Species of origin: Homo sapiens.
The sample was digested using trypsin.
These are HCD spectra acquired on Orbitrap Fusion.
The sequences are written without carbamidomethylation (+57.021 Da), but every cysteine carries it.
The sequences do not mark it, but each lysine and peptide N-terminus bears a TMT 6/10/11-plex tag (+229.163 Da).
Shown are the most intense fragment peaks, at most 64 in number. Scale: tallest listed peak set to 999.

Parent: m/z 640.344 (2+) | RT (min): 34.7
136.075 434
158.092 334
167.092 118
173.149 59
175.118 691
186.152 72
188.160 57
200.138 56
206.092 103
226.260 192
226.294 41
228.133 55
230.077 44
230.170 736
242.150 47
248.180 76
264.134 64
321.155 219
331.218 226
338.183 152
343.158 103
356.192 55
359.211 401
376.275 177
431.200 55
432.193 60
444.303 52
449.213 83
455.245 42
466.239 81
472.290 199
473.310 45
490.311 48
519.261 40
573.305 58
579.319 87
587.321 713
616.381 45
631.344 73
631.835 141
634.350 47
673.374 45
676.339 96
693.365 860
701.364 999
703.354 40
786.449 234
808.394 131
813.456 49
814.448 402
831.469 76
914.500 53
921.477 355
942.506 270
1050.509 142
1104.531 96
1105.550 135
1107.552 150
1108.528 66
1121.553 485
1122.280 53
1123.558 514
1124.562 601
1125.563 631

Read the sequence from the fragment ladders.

The uncharged mass of the precursor at m/z 640.344 (2+) is 1278.673 Da.

y series read C-terminus first; origin at water plus a proton (19.018):
y1 175.118: +156.100 = R
y2 338.183: +163.065 = Y
y3 466.239: +128.056 = Q
y4 579.319: +113.080 = L/I
y5 693.365: +114.046 = N
y6 808.394: +115.029 = D
y7 921.477: +113.083 = L/I
From the last y ion to the whole peptide (MH+): 358.20 = E with the terminal +229.16

Stepping through the b ions from the N-terminus, beginning from a proton (1.007):
b1 359.211: +358.204 = E with the terminal +229.16
b2 472.290: +113.079 = L/I
b3 587.321: +115.031 = D
b4 701.364: +114.043 = N
b5 814.448: +113.084 = L/I
b6 942.506: +128.058 = Q
(MH+ - H2O) less the final b ion: 319.16 = possibly R + Y

This spectrum was matched to ELDNLQYR, which has a computed mass of 1278.677 Da. The mass differences alone cannot distinguish L from I.

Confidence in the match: confident, 99%
Assigned peaks: 175.118 -> y1; 338.183 -> y2; 466.239 -> y3; 579.319 -> y4; 693.365 -> y5; 808.394 -> y6; 921.477 -> y7; 359.211 -> b1; 472.290 -> b2; 587.321 -> b3; 701.364 -> b4; 814.448 -> b5; 942.506 -> b6; 158.092 -> y1-NH3; 321.155 -> y2-NH3; 449.213 -> y3-NH3; 676.339 -> y5-NH3; 331.218 -> a1; 444.303 -> a2; 673.374 -> a4; 786.449 -> a5; 631.344 -> prec-H2O 2+; 631.835 -> prec-NH3 2+; 200.138 -> int(NL-CO); 228.133 -> int(NL); 230.077 -> int(DN); 242.150 -> int(LQ); 343.158 -> int(LDN); 356.192 -> int(NLQ); 136.075 -> imm(Y); 230.170 -> intact tag